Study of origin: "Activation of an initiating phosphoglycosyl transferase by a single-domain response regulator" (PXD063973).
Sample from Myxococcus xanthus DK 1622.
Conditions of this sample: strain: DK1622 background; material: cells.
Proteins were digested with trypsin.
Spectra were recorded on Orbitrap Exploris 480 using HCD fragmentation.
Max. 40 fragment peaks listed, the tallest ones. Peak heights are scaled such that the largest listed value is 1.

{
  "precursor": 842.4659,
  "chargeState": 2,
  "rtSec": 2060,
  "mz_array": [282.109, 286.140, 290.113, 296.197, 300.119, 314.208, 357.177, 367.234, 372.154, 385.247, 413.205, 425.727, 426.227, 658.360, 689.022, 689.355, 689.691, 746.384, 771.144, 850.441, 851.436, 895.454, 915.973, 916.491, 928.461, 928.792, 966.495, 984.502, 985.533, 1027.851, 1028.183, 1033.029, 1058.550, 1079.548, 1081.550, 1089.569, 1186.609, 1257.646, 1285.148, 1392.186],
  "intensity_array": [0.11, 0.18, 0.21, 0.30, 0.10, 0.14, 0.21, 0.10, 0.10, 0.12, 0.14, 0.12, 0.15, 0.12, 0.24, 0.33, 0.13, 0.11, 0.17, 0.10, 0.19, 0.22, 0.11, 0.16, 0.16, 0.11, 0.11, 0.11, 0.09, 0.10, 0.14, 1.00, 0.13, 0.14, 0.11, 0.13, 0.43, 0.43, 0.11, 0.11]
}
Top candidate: LSLIAGAQDALDAANLK - good, 90%
PTMs: none | Calculated monoisotopic mass: 1682.9203 Da | Explained intensity: 20% | Cleavages seen: 4 of 16 | Protein match: CobQ/CobB/MinD/ParA nucleotide binding domain protein (MXAN_3348, Q1D727) | Location: 95-111 | Protein's organism: Myxococcus xanthus | Measured neutral mass: 1682.917 Da | Stretches of unproven order: L1-L3, G6-A7, Q8-K17
Identified fragments:
b3-H2O 296.20
b3 314.21
y10 1058.55
y12 1186.61
y13 1257.65